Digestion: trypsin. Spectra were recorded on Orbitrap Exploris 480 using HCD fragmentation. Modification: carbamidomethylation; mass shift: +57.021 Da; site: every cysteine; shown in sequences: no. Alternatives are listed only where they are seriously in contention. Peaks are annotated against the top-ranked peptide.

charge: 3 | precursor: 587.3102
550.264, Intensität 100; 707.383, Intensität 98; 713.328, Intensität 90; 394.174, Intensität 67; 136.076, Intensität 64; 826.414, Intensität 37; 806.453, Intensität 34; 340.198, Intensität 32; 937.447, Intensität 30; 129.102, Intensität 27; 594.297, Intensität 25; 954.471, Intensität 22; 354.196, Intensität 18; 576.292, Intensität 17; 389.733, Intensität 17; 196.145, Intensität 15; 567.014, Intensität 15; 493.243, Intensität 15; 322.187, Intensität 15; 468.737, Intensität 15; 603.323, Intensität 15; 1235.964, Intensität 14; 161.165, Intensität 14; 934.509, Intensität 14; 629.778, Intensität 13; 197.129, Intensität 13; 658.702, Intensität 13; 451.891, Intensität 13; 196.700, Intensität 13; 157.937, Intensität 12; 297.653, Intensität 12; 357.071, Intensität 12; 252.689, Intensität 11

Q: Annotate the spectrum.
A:
- y1-H2O, 129.10
- immonium Y, 136.08
- b5++, 297.65
- b6++, 354.20
- y3, 394.17
- y8-H2O++, 468.74
- y4, 493.24
- y5, 550.26
- b5-H2O, 576.29
- b5, 594.30
- b6, 707.38
- y6, 713.33
- b7, 806.45
- y7, 826.41
- b8, 934.51
- y8-NH3, 937.45
- y8, 954.47

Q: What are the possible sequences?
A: LQHTNLVQLYGVCSK (prob. 99%)

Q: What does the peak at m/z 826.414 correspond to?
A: Peak at m/z 826.414, assigned y7: the last 7 residues (LYGVCSK), charge 1+.

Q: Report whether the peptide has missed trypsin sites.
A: The peptide contains none.

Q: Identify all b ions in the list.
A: b5, b6, b7 and b8.

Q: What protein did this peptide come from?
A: Tyrosine-protein kinase (LOC113508413, A0A7E5X4A6), residues 485 to 499.